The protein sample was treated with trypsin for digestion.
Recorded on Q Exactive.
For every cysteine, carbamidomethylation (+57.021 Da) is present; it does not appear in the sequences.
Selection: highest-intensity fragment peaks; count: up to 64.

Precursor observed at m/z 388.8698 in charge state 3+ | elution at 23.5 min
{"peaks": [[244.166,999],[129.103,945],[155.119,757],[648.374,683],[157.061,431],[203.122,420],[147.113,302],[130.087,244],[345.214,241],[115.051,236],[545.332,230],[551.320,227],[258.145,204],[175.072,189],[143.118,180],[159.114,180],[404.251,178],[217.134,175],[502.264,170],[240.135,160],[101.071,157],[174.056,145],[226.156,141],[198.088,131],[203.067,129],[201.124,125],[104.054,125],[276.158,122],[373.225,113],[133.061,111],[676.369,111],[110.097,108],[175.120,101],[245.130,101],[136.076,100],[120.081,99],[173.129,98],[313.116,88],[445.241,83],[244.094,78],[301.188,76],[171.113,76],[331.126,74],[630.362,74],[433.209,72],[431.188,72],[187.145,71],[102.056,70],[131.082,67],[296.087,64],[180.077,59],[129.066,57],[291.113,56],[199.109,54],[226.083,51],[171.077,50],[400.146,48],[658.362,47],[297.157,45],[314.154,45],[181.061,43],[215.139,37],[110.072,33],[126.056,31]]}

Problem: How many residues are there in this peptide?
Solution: A total of 10 residues.

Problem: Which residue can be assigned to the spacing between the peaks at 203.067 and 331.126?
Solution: Peak-to-peak difference 128.059; matches glutamine (Q), residue mass 128.059.

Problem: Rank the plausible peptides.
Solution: SDQSVPFKEK 99%

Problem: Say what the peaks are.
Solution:
| m/z | ion |
|---|---|
| 101.071 | imm Q |
| 102.056 | imm E |
| 120.081 | imm F |
| 129.103 | y1-H2O |
| 130.087 | y1-NH3 |
| 147.113 | y1 |
| 175.072 | a2 |
| 203.067 | b2 |
| 258.145 | y2-H2O |
| 276.158 | y2 |
| 313.116 | b3-H2O |
| 331.126 | b3 |
| 373.225 | internal PFK |
| 400.146 | b4-H2O |
| 404.251 | y3 |
| 551.320 | y4 |
| 630.362 | y5-H2O |
| 648.374 | y5 |

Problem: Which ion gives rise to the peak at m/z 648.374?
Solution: m/z 648.374 is due to y5, that is, the last 5 residues (PFKEK), charge 1+.

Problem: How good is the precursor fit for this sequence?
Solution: With a calculated m/z of 388.8680, the error comes to +4.6 ppm.